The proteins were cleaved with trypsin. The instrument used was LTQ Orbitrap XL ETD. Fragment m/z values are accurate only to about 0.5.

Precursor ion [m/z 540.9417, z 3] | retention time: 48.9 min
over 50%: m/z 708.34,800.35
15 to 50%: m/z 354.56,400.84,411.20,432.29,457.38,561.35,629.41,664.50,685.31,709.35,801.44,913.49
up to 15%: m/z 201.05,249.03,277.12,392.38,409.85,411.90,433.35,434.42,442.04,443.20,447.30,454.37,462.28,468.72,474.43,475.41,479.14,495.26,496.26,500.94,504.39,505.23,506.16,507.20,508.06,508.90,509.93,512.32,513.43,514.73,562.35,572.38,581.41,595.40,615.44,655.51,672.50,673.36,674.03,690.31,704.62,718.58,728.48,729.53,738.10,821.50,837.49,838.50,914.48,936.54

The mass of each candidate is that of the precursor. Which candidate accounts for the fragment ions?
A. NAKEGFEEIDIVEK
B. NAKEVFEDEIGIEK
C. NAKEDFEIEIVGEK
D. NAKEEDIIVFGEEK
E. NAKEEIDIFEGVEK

E

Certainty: confident, 99%
Assignments: b7²⁺ at 400.84, y7²⁺ at 411.20, y4 at 432.29, y4 M+1 at 433.35, b4 at 443.20, b8²⁺ at 457.38, y8²⁺ at 468.72, y5 at 561.35, y5 M+1 at 562.35, b5 at 572.38, b10²⁺ at 595.40, b12-H2O²⁺ at 664.50, b6 at 685.31, y6 at 708.34, y6 M+1 at 709.35, y12²⁺ at 718.58, b13²⁺ at 738.10, b7 at 800.35, b7 M+1 at 801.44, y7 at 821.50, b8 at 913.49, b8 M+1 at 914.48, y8 at 936.54